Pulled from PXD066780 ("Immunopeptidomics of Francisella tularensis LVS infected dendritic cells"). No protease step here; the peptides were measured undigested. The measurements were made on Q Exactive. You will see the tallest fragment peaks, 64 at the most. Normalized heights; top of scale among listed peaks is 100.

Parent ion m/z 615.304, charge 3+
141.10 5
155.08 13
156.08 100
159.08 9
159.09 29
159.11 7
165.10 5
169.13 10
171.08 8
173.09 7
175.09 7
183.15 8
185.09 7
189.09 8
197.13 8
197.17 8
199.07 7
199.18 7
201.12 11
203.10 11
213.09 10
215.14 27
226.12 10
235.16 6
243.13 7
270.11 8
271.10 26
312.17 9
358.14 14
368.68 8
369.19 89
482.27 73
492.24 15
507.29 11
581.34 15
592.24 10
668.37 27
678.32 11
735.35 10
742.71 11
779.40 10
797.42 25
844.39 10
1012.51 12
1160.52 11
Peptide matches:
  TDKFWGPSGAESVIGGVH, probability 99%
PTMs: none | Matched intensity: 63% | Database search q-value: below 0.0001 | Residues the ladder does not order: T1-K3, S8-A10, G16-V17
Matched peaks:
- y1+, 156.08
- y4+, 369.19
- y5+, 482.27
- imm. W, 159.09
- y7+, 668.37
- y8+, 797.42
- y6+, 581.34
- b4+, 492.24
- int GP, 155.08
- y11+, 1012.51
- b5+, 678.32
- b6+, 735.35
- y8-H2O+, 779.40
- y3+, 312.17
- a2+, 189.09
- b2-H2O+, 199.07
- int PS, 185.09
- b3++, 173.09